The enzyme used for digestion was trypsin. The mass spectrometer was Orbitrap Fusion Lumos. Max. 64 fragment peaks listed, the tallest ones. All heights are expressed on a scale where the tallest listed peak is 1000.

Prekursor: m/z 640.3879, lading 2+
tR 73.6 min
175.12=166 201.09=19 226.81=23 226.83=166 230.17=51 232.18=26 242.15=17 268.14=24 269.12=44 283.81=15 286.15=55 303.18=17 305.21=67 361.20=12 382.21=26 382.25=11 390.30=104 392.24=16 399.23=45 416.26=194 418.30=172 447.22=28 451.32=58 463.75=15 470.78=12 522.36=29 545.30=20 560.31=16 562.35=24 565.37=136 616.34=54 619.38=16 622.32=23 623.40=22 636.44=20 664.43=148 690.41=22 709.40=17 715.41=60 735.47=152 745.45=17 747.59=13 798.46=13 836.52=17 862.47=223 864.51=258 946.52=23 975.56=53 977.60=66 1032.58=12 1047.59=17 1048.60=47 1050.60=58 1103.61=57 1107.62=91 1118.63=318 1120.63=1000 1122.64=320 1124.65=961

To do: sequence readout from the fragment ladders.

A neutral mass of 1278.761 Da follows from the precursor at m/z 640.3879 with charge 2+.

Starting from water plus a proton (19.018), the y series reads from the C-terminus:
y1 175.12: +156.10 = R
y2 303.18: +128.06 = Q
y3 416.26: +113.08 = L/I
y4 545.30: +129.04 = E
y5 616.34: +71.04 = A
y6 715.41: +99.07 = V
y7 862.47: +147.06 = F
From: last y ion; to: whole peptide (MH+); difference: 417.30 = L/I with the terminal +304.21

Take a proton (1.007) as the start and read the b series from the N-terminus:
b1 418.30: +417.29 = L/I with the terminal +304.21
b2 565.37: +147.07 = F
b3 664.43: +99.06 = V
b4 735.47: +71.04 = A
b5 864.51: +129.04 = E
b6 977.60: +113.09 = L/I
How far from the last b ion to MH+ minus water? 284.16 = a gap that may be Q + R (this step gives no order)

Peptide match [TMTpro]-IFVAELQR; calc. mass 1278.762 Da. The mass differences alone cannot distinguish L from I.

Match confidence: 0.99
What each peak is: 175.12 y1, 303.18 y2, 416.26 y3, 545.30 y4, 616.34 y5, 715.41 y6, 862.47 y7, 418.30 b1, 565.37 b2, 664.43 b3, 735.47 b4, 864.51 b5, 977.60 b6, 286.15 y2-NH3, 399.23 y3-NH3, 390.30 a1, 636.44 a3, 836.52 a5, 447.22 int FVAE, 305.21 tag ion